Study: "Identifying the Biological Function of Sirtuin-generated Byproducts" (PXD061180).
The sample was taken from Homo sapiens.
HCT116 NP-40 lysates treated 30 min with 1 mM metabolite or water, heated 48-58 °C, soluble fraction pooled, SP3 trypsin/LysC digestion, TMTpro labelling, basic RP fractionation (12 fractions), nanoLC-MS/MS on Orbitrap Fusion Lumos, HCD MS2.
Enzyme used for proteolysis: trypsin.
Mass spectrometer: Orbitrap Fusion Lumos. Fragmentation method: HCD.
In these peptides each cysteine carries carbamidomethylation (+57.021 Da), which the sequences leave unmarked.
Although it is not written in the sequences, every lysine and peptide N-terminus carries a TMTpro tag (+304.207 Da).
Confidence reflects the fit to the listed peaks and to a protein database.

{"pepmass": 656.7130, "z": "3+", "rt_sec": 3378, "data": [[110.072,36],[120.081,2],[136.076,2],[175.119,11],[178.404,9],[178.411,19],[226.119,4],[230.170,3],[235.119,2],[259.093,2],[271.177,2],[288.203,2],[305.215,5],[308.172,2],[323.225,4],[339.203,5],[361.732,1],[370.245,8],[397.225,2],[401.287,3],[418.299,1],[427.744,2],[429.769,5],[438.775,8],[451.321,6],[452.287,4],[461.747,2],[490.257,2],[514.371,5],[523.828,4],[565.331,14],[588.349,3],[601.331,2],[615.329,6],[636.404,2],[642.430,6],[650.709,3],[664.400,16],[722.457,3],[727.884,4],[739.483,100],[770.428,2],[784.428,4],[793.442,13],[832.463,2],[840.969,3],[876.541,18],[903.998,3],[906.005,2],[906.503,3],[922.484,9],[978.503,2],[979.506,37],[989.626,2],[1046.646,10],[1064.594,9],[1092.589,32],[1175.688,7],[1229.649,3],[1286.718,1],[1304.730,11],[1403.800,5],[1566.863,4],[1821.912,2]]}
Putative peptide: PYVEEGLHPQIIIR (prob. 0.99)
Mods: only the fixed ones
Mass error: +0.3 ppm
Matched intensity: 85%
Neutral mass: 1967.117 Da
Stretches of unproven order: none
Peaks accounted for:
  739.483 y6
  979.506 b6
  110.072 Imm-H
  1092.589 b7
  876.541 y7
  664.400 b3
  565.331 b2
  793.442 b4
  1304.730 y11
  175.119 y1
  1046.646 y9
  1064.594 a7
  922.484 b5
  438.775 y7^2
  370.245 y6^2
  1175.688 y10
  642.430 y5
  615.329 b8^2
  1403.800 y12
  514.371 y4
  305.215 intact tag
  339.203 int PQI
  784.428 b11^2
  727.884 b10^2
  226.119 int PQ
  523.828 y9^2
  452.287 int PQII
  1566.863 y13
  840.969 b12^2
  722.457 y6-NH3
  1229.649 b8
  588.349 y10^2
  401.287 y3
  650.709 parent-H2O^3
  989.626 y8
  636.404 a3
  308.172 int GLH
  136.076 Imm-Y
  271.177 y2-NH3
  288.203 y2
  259.093 int EE
  235.119 int HP
  361.732 y6-NH3^2
  1286.718 y11-H2O